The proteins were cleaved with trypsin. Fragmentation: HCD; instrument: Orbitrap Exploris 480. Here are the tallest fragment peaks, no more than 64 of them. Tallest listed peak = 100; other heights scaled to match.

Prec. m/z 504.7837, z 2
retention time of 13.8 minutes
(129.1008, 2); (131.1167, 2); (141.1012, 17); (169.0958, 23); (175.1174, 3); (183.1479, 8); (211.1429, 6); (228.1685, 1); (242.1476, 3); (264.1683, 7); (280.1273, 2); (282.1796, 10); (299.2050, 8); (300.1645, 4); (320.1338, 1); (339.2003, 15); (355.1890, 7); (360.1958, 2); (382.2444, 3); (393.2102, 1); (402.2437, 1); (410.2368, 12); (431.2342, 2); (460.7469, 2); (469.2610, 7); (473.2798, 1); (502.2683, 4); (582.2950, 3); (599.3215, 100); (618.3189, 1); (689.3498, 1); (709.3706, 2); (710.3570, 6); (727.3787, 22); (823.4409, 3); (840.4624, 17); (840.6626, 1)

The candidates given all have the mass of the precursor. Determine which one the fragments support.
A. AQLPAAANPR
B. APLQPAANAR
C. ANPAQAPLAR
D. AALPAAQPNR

Answer: B, APLQPAANAR. The matched b and y ions number 5 for A, 12 for B, 3 for C and 2 for D.

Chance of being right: 99%
Peak identities: 141.1012: a2 | 169.0958: b2 | 175.1174: y1 | 183.1479: int(PL-CO) | 211.1429: int(PL) | 242.1476: int(LQ) | 264.1683: b3-H2O | 282.1796: b3 | 300.1645: y6++ | 339.2003: int(PLQ) | 360.1958: y3 | 382.2444: a4 | 393.2102: b4-NH3 | 410.2368: b4 | 431.2342: y4 | 460.7469: y9-NH3++ | 469.2610: y9++ | 502.2683: y5 | 582.2950: y6-NH3 | 599.3215: y6 | 710.3570: y7-NH3 | 727.3787: y7 | 823.4409: y8-NH3 | 840.4624: y8